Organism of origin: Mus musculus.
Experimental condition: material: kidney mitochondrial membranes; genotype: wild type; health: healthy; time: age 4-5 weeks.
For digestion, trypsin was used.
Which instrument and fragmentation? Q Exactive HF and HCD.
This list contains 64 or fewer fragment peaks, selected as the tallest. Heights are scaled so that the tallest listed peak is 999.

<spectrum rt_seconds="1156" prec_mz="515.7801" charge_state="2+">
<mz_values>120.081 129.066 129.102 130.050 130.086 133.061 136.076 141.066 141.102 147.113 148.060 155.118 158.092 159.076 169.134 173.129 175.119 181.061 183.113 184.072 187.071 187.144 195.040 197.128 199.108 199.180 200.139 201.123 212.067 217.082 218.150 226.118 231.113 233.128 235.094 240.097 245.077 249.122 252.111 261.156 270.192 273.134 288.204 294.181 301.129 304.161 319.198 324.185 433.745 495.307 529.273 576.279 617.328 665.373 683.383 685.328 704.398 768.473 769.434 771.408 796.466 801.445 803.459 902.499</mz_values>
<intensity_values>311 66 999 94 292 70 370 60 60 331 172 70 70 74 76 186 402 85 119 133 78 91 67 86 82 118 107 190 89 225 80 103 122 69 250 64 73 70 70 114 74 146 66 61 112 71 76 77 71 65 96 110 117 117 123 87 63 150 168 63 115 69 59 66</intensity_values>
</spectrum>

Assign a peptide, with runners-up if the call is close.
RIPQSTLSE - 99%

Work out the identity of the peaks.
130.05 (y1-18), 148.06 (y1), 217.08 (y2-18), 235.09 (y2), 270.19 (b2), 495.31 (b4), 665.37 (b6-18), 683.38 (b6), 768.47 (a7), 796.47 (b7)

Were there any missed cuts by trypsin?
Number missed: 1, directly after R1.

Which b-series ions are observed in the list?
b2, b4, b6 and b7.

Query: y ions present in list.
y1 and y2.

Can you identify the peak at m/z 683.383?
Ion: b6. m/z: 683.383. Corresponds to the first 6 residues (RIPQST), charge 1+.